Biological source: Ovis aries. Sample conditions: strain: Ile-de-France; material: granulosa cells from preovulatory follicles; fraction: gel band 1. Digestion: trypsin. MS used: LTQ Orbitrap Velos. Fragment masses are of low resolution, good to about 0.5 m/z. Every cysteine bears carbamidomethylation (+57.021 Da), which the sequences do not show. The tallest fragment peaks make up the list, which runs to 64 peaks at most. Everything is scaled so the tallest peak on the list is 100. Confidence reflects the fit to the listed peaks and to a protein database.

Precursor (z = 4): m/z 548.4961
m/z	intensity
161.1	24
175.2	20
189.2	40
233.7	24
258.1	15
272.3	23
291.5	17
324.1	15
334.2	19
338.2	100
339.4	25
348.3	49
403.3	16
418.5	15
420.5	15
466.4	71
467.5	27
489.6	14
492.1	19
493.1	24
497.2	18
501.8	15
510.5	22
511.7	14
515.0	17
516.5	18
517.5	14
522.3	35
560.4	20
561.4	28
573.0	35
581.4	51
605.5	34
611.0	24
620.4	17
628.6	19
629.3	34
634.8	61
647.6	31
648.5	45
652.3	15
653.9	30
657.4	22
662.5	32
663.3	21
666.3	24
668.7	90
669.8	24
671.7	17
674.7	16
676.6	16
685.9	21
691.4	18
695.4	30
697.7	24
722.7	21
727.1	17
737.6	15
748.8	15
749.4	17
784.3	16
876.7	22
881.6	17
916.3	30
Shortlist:
1. TSTADYASFKVTGENDKYR plus a calcium ion in place of two protons (+37.947 Da), site not determined (0.90)
Precursor neutral mass: 2189.955 Da
Ion assignments: 338.2 = y(2)+, 668.7 = y(17)+++, 466.4 = y(3)+, 634.8 = y(16)+++, 581.4 = y(4)+, 348.3 = y(5)++, 189.2 = b(2)+, 605.5 = y(10)++ or b(11)++, 916.3 = y(15)++, 695.4 = y(5)+, 467.5 = y(3)+ isotope, 161.1 = a(2)+, 233.7 = y(3)++, 722.7 = y(12)++, 175.2 = y(1)+